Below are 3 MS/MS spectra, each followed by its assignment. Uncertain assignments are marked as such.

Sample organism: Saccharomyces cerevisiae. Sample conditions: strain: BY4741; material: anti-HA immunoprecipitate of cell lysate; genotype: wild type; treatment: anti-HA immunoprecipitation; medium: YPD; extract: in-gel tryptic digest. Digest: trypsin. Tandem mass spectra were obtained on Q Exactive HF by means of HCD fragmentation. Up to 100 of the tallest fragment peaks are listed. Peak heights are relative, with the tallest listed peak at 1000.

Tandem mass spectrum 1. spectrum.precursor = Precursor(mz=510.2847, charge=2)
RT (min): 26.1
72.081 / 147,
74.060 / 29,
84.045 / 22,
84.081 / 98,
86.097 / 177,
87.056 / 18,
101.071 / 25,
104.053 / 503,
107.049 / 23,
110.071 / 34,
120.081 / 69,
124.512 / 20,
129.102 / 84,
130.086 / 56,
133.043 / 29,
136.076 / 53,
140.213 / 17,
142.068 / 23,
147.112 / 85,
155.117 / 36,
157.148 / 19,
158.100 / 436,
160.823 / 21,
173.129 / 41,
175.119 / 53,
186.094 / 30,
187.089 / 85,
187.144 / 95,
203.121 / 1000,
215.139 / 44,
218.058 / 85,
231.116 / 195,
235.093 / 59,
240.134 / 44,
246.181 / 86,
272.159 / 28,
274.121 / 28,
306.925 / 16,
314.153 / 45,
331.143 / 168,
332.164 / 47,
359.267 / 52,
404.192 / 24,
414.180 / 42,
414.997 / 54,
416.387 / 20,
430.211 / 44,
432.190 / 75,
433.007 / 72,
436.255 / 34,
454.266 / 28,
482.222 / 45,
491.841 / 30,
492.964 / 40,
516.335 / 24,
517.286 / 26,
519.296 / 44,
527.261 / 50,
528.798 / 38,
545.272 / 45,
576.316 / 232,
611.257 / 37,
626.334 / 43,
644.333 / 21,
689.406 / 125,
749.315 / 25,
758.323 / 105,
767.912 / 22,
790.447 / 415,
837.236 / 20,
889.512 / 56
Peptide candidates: unknown

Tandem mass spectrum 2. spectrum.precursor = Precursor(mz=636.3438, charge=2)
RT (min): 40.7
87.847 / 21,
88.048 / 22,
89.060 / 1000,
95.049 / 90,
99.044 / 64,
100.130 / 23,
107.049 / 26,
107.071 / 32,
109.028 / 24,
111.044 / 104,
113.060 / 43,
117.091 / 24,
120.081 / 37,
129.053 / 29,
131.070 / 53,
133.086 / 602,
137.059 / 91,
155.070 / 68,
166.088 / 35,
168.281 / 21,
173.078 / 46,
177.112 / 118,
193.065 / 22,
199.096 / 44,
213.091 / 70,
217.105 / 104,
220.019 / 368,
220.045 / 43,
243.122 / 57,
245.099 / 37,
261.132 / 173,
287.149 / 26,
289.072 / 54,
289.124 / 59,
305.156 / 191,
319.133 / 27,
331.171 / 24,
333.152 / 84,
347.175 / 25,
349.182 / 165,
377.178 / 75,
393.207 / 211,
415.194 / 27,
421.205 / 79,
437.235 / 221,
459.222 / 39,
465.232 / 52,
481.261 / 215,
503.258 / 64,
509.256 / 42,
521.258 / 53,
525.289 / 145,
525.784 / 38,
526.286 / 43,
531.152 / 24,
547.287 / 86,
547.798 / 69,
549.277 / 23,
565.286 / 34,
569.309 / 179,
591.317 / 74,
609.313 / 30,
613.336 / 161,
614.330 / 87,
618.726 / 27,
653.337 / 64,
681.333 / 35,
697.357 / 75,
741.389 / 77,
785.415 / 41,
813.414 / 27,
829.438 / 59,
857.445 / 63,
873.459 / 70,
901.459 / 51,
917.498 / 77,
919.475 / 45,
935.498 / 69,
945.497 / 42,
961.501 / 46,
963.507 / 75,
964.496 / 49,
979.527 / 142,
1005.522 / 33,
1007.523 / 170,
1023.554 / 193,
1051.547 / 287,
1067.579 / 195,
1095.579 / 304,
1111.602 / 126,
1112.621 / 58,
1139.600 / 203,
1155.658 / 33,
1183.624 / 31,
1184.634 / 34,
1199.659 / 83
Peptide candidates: no peptide assigned

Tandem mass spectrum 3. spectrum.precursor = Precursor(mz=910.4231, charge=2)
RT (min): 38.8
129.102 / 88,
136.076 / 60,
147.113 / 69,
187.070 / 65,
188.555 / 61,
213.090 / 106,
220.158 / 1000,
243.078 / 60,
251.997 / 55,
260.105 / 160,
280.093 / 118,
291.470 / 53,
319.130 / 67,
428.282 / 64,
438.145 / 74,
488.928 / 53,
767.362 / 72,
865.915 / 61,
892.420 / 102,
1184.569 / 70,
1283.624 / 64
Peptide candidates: no reliable match